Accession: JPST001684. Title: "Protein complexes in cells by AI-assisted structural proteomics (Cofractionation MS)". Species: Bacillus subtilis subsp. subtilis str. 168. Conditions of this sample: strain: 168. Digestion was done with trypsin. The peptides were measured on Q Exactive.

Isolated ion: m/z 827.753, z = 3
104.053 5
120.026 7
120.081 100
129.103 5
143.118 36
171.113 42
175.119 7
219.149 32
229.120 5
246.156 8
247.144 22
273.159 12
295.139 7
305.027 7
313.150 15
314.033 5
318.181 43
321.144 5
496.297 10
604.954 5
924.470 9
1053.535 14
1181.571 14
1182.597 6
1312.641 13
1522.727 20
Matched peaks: y1 +R 175.119, y2 +A 246.156, y4 +HI 496.297, y9 1053.535, y11 +MQ 1312.641, b2 +AV 171.113, b3 +F 318.181, a2 143.118, int VF-CO 219.149, int VE 229.120, int VF 247.144, int PTN-H2O 295.139, int PTN 313.150, immonium M 104.053, immonium F 120.081
Likeliest peptide: AVFVETPTNPLMQEADIEHIAR, fairly confident, 90%
Modified residues: none
Molecular formula: C109H173N29O35S
Monoisotopic mass: 2480.2370 Da
Cleavages seen: 7 of 21
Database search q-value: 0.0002
Precursor neutral mass: 2480.237 Da
Order not fixed by the main ion series: A1-V2, V4-L11, M12-Q13, E14-E18, H19-I20